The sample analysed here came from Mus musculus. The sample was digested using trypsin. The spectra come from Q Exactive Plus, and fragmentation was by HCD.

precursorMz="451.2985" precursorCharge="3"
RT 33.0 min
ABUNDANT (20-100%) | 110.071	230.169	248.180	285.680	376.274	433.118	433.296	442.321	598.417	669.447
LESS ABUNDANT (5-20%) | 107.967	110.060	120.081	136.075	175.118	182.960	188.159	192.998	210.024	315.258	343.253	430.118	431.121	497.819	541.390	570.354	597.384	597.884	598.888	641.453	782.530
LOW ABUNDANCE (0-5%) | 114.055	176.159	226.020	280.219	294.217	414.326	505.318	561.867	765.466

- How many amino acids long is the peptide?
  The peptide is 9 residues long.

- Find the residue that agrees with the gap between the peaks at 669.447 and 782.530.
  Observed difference: 113.083. Matching residue: leucine or isoleucine (L/I). Residue mass: 113.084.

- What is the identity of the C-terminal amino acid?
  Lysine, K.

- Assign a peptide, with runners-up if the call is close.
    [TMT6plex]-LVVGALHGK[TMT6plex] - confident

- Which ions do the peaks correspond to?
  110.071 -> Imm-H, 433.296 -> y2, 230.169 -> tag ion, 285.680 -> y3 2+, 669.447 -> b5, 442.321 -> b2, 376.274 -> y1, 343.253 -> b1, 570.354 -> y3, 641.453 -> a5, 541.390 -> b3, 782.530 -> b6, 315.258 -> a1, 505.318 -> y8 2+, 414.326 -> a2

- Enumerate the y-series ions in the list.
  y1, y2, y3 and y8.

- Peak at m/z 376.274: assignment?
  It is y1 at m/z 376.274: the last residue (K), charge 1+.

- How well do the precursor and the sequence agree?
  The calculated m/z is 451.2990, so the error is -1.2 ppm.